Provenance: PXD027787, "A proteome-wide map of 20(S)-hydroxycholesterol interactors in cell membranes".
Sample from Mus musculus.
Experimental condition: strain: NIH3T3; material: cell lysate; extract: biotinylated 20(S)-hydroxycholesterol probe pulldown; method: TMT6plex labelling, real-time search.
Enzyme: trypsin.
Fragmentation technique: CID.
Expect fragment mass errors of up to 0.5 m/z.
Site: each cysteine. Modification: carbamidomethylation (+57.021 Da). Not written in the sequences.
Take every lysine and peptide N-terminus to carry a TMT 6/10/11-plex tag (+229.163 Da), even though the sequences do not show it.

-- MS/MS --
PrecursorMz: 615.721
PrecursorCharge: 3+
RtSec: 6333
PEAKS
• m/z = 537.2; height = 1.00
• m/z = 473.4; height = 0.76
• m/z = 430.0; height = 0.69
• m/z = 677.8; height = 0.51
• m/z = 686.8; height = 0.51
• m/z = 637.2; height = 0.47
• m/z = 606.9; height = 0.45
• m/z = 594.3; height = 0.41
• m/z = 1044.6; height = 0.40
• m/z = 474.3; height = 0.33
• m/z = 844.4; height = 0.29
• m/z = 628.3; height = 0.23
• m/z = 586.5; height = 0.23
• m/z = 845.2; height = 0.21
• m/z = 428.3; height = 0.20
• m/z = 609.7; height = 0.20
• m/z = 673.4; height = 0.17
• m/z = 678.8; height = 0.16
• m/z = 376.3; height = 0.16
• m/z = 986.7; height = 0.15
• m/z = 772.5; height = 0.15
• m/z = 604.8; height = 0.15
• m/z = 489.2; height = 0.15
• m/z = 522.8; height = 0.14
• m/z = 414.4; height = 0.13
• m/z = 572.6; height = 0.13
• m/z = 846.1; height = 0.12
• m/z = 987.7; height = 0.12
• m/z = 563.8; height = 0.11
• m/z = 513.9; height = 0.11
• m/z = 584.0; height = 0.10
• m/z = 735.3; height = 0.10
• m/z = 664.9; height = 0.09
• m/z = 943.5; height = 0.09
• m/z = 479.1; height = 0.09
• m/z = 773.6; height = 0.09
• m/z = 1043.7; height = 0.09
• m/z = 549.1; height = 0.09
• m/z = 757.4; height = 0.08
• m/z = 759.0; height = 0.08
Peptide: VKGDVDVTVPK picked at isotope +1
Chance of being right: 0.85
Other candidates: SKVDISQGVPK 0.10
Modifications: only the fixed ones
Monoisotopic mass: 1843.1387 Da
Explained intensity: 55%
Precursor neutral mass: 1844.141 Da (M+1 peak)
Residues the ladder does not order: K2-D4, V5-D6
Ions assigned (first sequence): 537.2 (b6 2+), 473.4 (y2), 430.0 (b4 2+), 686.8 (b9 2+), 637.2 (b8 2+), 474.3 (y2 13C), 586.5 (b7 2+), 609.7 (precursor-H2O 3+), 673.4 (y4), 376.3 (y1), 986.7 (y7), 772.5 (y5), 572.6 (y3), 987.7 (y7 13C), 735.3 (b10 2+), 773.6 (y5 13C), 759.0 (y10 2+)